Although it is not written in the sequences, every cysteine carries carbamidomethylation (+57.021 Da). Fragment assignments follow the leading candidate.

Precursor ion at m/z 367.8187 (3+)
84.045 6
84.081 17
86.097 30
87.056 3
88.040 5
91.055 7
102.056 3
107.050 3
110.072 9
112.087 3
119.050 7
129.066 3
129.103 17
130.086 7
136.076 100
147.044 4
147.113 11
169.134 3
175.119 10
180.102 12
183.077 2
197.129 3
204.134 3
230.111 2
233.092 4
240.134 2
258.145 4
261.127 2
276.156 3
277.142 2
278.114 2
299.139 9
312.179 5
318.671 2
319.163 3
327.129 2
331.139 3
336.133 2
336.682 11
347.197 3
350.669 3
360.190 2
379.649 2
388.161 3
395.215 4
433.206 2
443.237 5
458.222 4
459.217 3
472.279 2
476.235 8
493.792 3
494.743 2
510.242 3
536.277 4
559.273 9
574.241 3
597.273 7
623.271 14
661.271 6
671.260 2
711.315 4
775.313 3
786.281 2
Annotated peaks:
- y1 +R, 175.119
- y2 +H, 312.179
- y3 +M(+15.99), 459.217
- y3++, 230.111
- y4 +D, 574.241
- y5 +S, 661.271
- y5++, 331.139
- y6 +N, 775.313
- y6++, 388.161
- b2 +YY, 327.129
- y3-CH4SO, 395.215
- y4-CH4SO, 510.242
- y5-CH4SO, 597.273
- y6-CH4SO, 711.315
- y6-NH3++, 379.649
- a2, 299.139
- N immonium, 87.056
- D immonium, 88.040
- H immonium, 110.072
- R-NH3 immonium, 112.087
- Y immonium, 136.076
Candidate: YYNSDM(+15.99)HR
Estimated confidence: 99%
Other contenders: -
PTMs: oxidation on M6
Matched intensity: 44%
Protein's organism: Mus musculus

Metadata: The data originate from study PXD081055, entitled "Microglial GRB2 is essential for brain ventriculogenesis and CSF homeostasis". The sample material stems from Mus musculus. Recorded for this sample: material: whole brain; genotype: wild type (Grb2 fl/fl control). Peptides were produced with trypsin as the protease. MS/MS on Q Exactive Plus, fragmentation by HCD.